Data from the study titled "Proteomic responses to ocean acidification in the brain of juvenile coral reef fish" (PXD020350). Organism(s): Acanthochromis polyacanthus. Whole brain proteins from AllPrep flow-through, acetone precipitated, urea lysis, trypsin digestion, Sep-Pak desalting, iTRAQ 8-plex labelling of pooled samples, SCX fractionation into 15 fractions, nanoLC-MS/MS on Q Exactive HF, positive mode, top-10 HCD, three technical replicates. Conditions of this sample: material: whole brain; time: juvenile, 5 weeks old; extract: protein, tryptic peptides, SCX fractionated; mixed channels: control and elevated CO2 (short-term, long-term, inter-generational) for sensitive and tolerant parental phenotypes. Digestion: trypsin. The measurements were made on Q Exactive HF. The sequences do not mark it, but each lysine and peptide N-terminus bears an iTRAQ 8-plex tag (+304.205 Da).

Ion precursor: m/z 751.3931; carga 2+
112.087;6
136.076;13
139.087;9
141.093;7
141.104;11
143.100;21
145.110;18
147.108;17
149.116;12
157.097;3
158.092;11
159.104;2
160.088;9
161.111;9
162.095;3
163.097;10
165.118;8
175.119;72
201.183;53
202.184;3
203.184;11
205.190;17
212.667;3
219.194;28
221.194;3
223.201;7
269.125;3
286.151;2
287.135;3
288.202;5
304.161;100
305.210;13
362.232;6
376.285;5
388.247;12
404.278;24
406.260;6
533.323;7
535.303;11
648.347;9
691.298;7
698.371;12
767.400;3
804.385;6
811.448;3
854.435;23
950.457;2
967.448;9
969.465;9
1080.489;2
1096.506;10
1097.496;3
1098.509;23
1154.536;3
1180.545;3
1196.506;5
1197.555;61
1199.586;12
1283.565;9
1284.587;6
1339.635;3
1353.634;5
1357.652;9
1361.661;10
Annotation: y(1) = 175.119, y(2) = 288.202, y(6) = 767.400, y(7) = 854.435, y(8) = 969.465, y(9) = 1098.509, b(1) = 404.278, b(2) = 533.323, b(3) = 648.347, b(6) = 950.457, y(1)-NH3 = 158.092, y(9)-H2O = 1080.489, b(7)-NH3 = 1096.506, b(8)-NH3 = 1197.555, a(1) = 376.285, R-NH3 immonium = 112.087, Y immonium = 136.076, intact tag = 305.210
Assignment: VEDSNTYTIR
Confidence: 0.99
Precursor error: -0.7 ppm
Explained intensity: 37%
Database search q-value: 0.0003
Neutral mass: 1500.772 Da
Looks chimeric with: TEYLSNADER (2+), giving y(2) = 304.161, b(2) = 535.303, y(6) = 691.298, y(7) = 804.385, b(4) = 811.448, y(8) = 967.448